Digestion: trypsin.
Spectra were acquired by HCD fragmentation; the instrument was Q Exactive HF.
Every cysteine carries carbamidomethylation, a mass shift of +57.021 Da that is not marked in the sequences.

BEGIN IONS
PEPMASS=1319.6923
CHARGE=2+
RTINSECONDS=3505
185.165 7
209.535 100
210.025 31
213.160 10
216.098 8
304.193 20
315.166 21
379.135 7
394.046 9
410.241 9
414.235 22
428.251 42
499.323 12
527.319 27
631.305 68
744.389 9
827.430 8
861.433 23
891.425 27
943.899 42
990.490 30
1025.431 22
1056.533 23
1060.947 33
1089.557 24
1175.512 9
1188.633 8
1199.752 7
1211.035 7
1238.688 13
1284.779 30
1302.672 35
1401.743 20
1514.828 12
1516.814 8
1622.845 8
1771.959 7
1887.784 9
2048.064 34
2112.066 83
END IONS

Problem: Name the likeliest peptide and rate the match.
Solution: IVSQVPEDQQLVNVVVM[Oxidation]LPETER
Posterior probability: 99%
Close rivals: n/a

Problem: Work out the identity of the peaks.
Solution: y18 at 2112.066; y5 at 631.305; b4 at 428.251; y11 at 1302.672; y18-CH4SO at 2048.064; y8 at 990.490; y7 at 891.425; b5 at 527.319; y9 at 1089.557; y18²⁺ at 1056.533; internal VSQV at 414.235; internal VSQ at 315.166; y12 at 1401.743; a5 at 499.323; y13 at 1514.828; b2 at 213.160; b4-H2O at 410.241; y6 at 744.389; y7-CH4SO at 827.430; internal SQ at 216.098; y10 at 1188.633; a2 at 185.165

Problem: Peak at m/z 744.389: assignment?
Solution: The ion y6 gives the peak at m/z 744.389; it corresponds to the last 6 residues (LPETER), charge 1+.